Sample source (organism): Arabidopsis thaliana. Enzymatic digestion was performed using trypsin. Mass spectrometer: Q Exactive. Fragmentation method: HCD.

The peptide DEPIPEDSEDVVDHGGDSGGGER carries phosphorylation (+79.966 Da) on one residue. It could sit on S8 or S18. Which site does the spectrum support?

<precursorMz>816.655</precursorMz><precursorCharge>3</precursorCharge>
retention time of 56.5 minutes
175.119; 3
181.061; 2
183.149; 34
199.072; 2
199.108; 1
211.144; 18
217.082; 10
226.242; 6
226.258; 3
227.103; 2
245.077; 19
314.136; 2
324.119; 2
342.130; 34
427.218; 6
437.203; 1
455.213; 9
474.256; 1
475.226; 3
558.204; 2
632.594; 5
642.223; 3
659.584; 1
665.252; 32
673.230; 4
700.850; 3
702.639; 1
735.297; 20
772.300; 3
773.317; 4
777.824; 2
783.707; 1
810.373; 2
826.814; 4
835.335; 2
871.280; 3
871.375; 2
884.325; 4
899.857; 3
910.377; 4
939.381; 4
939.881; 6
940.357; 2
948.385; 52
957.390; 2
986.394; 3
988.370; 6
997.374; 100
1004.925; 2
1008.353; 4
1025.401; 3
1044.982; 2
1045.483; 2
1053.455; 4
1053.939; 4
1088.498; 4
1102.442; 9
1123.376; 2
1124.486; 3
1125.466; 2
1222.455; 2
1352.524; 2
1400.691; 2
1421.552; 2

The modification is located at S18, i.e. DEPIPEDSEDVVDHGGDS[+79.9663]GGGER. Looking at y6 at 642.223, y10 at 1008.353 and y12 at 1222.455, the match is with S18, not with S8.

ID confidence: very high, 99%
Peak identities: 175.12 -> y1 +R; 475.23 -> y5; 642.22 -> y6 +S[+79.9663]; 1008.35 -> y10; 1123.38 -> y11 +D; 1222.46 -> y12 +V; 826.81 -> y16²⁺; 884.33 -> y17²⁺ +D; 997.37 -> y19²⁺ +PE; 1102.44 -> y21²⁺ +PI; 735.30 -> y21³⁺; 245.08 -> b2 +DE; 342.13 -> b3 +P; 455.21 -> b4 +I; 773.32 -> y9-H3PO4; 910.38 -> y10-H3PO4; 1025.40 -> y11-H3PO4; 777.82 -> y16-H3PO4²⁺; 835.34 -> y17-H3PO4²⁺; 899.86 -> y18-H3PO4²⁺; 948.39 -> y19-H3PO4²⁺; 988.37 -> y19-H2O²⁺; 1004.93 -> y20-H3PO4²⁺; 1053.46 -> y21-H3PO4²⁺; 324.12 -> b3-H2O; 437.20 -> b4-H2O; 217.08 -> a2; 314.14 -> a3; 427.22 -> a4; 183.15 -> int. PI-CO; 199.11 -> int. EP-CO; 211.14 -> int. PI; 227.10 -> int. EP; 558.20 -> int. PEDSE; 673.23 -> int. PEDSED